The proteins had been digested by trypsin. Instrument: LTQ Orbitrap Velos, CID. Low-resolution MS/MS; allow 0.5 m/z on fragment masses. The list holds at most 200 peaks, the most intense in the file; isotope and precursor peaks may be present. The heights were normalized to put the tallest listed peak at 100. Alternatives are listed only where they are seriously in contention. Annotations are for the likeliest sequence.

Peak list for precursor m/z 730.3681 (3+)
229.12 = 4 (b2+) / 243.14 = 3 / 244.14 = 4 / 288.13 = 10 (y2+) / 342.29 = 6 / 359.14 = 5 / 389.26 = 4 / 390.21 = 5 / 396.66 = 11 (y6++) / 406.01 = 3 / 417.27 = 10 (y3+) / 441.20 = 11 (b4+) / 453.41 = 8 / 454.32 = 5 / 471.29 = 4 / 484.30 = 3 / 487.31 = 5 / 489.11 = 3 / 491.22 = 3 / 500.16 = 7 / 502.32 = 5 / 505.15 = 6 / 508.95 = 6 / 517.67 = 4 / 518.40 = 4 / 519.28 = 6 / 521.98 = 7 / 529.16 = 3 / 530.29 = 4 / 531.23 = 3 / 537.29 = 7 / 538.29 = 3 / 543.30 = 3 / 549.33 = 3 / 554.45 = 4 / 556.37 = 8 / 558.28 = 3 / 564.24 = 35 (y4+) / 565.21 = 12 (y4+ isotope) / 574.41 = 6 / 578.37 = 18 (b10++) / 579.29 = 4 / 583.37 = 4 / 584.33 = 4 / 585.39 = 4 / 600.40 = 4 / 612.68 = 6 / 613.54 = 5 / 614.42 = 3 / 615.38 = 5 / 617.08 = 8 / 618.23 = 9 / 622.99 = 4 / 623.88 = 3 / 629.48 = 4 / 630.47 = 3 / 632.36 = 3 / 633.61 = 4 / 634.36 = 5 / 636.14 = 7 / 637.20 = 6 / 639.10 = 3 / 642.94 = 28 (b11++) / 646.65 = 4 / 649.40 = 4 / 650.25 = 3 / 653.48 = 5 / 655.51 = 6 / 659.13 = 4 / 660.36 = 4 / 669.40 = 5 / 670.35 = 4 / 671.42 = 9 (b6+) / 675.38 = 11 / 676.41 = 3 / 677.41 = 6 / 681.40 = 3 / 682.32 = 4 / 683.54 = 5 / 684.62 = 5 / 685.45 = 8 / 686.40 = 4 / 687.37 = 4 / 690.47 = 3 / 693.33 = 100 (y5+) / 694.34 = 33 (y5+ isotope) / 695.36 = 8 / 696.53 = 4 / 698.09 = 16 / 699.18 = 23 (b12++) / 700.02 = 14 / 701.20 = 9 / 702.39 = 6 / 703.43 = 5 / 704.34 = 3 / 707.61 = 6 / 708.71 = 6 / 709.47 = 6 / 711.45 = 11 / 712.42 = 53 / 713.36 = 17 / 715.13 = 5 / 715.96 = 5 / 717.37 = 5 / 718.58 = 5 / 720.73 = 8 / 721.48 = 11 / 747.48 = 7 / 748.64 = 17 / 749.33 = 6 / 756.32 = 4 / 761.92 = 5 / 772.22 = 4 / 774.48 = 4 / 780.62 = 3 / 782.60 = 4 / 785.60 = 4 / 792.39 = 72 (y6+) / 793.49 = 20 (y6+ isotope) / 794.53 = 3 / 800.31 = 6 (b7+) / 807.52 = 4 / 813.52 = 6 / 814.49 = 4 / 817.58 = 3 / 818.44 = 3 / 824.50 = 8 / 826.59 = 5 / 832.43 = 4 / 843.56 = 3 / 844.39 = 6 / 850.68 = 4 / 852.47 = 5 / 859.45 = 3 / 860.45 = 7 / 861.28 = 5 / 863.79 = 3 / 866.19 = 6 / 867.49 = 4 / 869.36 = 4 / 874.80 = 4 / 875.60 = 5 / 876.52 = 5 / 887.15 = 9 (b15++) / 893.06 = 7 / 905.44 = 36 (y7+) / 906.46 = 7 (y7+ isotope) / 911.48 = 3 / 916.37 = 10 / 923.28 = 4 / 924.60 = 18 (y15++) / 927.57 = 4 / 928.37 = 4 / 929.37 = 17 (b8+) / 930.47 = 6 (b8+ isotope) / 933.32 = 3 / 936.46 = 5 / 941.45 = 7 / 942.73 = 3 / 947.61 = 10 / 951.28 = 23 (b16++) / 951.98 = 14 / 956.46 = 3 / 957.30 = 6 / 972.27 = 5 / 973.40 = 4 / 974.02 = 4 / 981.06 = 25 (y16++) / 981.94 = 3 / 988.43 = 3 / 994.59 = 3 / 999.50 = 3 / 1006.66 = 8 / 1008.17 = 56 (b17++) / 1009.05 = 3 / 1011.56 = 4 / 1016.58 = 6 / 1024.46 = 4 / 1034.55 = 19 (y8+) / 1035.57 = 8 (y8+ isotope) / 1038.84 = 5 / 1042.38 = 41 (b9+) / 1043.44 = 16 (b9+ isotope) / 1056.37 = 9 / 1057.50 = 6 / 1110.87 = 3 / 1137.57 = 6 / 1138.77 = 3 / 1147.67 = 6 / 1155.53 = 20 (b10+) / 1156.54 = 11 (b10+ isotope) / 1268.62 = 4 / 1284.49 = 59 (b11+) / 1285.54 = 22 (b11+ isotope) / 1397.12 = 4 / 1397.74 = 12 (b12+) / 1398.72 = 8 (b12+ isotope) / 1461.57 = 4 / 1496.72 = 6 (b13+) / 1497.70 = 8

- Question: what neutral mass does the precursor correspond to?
  Neutral mass = 3 × (m/z − 1.00728) = 2188.082 Da.

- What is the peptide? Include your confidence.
  IDLVDDEELLELVEM[Oxidation]EIR
Estimated probability: 99%

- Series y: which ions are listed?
  y2, y3, y4, y5, y6, y7, y8, y15 and y16.